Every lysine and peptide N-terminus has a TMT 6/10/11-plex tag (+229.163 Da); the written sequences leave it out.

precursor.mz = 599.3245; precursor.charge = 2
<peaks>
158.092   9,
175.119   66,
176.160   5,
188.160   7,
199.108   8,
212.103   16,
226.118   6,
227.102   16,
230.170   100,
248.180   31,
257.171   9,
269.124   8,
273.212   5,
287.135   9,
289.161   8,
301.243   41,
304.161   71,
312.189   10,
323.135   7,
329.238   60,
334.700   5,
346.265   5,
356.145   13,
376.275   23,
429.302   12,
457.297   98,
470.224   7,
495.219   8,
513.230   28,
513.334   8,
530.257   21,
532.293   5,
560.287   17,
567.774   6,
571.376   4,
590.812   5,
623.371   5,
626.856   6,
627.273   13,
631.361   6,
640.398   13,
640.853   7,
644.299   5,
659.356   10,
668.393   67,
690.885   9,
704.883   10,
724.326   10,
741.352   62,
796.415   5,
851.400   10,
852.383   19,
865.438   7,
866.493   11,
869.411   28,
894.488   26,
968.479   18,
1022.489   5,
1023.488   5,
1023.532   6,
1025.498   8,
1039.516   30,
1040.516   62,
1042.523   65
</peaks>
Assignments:
230.170 cleaved tag
457.297 b2
304.161 y2
668.393 b4
175.119 y1
741.352 y6
329.238 b1
301.243 a1
513.230 y4-NH3
869.411 y7
894.488 b6
530.257 y4
852.383 y7-NH3
227.102 int. PE
212.103 int. PN
356.145 int. PEE
640.398 a4
627.273 y5-NH3
429.302 a2
866.493 a6
724.326 y6-NH3
851.400 y7-H2O
287.135 y2-NH3
158.092 y1-NH3
199.108 int. PE-CO
1023.532 b7
226.118 int. QP
590.812 precursor-NH3^2
644.299 y5
Rank 1: VQPNPEER
Match probability: 99%
Modifications: only the fixed ones | Molecular formula: C48[13C]4H85N14[15N]O17 | Precursor error: -0.7 ppm | Share of listed intensity explained: 66% | Bonds covered: 6 of 7 | Precursor neutral mass: 1196.634 Da | Order not fixed by the main ion series: P5-E6

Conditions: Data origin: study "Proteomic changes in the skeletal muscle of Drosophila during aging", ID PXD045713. Sample from Drosophila melanogaster. Sample conditions: run type: fraction series; strain: w1118; material: thorax (skeletal muscle), male; mixed conditions: age 1 week and 8 weeks; fraction: 2. The enzyme used for digestion was trypsin. For these measurements the instrument was Orbitrap Fusion and fragmentation was done by HCD.